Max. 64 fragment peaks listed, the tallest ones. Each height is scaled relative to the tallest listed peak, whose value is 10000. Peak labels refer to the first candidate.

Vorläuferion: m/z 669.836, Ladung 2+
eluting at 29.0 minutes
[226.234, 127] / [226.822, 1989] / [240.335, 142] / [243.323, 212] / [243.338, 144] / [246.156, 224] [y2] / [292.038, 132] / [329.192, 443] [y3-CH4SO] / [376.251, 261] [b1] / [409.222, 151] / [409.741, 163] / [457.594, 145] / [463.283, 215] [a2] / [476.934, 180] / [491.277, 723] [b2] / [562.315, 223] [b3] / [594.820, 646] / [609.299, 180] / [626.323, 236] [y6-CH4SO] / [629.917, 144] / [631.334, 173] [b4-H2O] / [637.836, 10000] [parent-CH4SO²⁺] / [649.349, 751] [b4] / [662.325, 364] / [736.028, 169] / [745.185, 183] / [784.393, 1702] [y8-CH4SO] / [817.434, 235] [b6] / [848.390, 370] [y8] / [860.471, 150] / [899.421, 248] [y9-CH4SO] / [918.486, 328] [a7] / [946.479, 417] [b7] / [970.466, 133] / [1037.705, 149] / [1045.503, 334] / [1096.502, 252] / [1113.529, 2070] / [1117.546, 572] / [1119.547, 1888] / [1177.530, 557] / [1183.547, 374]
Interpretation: [+304.2071]-ADASPAEM[+15.9949]AR (confidence 0.90)
Modified residues: a TMTpro tag on the N-terminus and oxidation on M8; Formula: C48[13C]7H92N14[15N]2O20S; Monoisotopic mass: 1337.6570 Da; Explained intensity: 59%; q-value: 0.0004; Protein match: Lipoprotein (Bd1205, Q6MNN9); Neutral mass: 1337.657 Da; Residues whose order the peaks leave open: P5-A6, A9-R10

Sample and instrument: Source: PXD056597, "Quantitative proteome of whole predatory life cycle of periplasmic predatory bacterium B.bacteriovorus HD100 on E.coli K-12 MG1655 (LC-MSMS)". In terms of species, the sample is from Bdellovibrio bacteriovorus HD100. Experimental condition: strain: HD100 and K-12 MG1655; material: cell pellet; genotype: wild type; medium: Ca/HEPES buffer. Digestion was done with trypsin. MS used: Orbitrap Fusion Lumos.